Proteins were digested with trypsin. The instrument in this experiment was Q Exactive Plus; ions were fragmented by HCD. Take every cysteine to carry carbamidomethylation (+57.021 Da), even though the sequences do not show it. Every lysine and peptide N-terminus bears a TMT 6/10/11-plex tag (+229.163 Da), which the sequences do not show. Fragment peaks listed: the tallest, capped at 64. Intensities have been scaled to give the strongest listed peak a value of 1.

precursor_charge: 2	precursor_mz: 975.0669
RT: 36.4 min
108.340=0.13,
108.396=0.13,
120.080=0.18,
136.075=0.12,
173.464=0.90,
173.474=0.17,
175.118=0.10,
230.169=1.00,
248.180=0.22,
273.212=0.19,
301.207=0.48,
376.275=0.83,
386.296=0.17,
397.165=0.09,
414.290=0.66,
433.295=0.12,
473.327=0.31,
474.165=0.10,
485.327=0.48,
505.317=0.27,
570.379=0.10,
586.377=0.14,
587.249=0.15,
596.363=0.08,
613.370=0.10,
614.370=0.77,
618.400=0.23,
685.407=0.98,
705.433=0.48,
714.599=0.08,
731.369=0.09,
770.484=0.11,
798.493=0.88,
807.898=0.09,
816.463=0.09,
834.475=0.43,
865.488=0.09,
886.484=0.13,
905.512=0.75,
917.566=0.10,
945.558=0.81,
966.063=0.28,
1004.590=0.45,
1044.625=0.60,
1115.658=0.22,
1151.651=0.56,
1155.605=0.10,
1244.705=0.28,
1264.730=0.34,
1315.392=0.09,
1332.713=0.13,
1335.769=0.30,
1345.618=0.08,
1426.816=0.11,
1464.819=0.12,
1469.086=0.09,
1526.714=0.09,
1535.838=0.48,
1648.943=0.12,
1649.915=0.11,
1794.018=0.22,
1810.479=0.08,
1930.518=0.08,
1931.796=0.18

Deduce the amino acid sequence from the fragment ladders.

The precursor sits at m/z 975.0669 with charge 2+, so the neutral mass is 1948.119 Da.

Beginning at water plus a proton (19.018), read the y ions from the C-terminus:
y1 376.275: +357.257 = K(+229.16)
y2 505.317: +129.042 = E
y3 618.400: +113.083 = L/I
y4 705.433: +87.033 = S
y5 834.475: +129.042 = E
y6 905.512: +71.037 = A
y8 1151.651: +246.139 = tentatively F + V, order unknown
y9 1264.730: +113.079 = L/I
y10 1335.769: +71.039 = A
y11 1464.819: +129.050 = E
y12 1535.838: +71.019 = A
Last y ion to whole peptide (MH+): 413.29 = tentatively A + L/I, after taking off the terminal +229.16, order unknown

In the b series, reading runs from the N-terminus and begins at a proton (1.007):
b1 301.207: +300.200 = A with the terminal +229.16
b2 414.290: +113.083 = L/I
b3 485.327: +71.037 = A
b4 614.370: +129.043 = E
b5 685.407: +71.037 = A
b6 798.493: +113.086 = L/I
b7 945.558: +147.065 = F
b8 1044.625: +99.067 = V
b9 1115.658: +71.033 = A
b10 1244.705: +129.047 = E

So the match is AIAEALFVAESLEK, and its mass works out to 1948.129 Da. The ladders do not distinguish L from I.

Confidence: 99%
Peak labels: 120.080 immonium F, 230.169 tag ion, 273.212 a(1), 301.207 b(1), 376.275 y(1), 386.296 a(2), 414.290 b(2), 485.327 b(3), 505.317 y(2), 586.377 a(4), 596.363 b(4)-H2O, 614.370 b(4), 618.400 y(3), 685.407 b(5), 705.433 y(4), 798.493 b(6), 816.463 y(5)-H2O, 834.475 y(5), 905.512 y(6), 917.566 a(7), 945.558 b(7), 966.063 p-H2O^2, 1044.625 b(8), 1115.658 b(9), 1151.651 y(8), 1244.705 b(10), 1264.730 y(9), 1335.769 y(10), 1426.816 b(12)-H2O, 1464.819 y(11), 1535.838 y(12), 1648.943 y(13)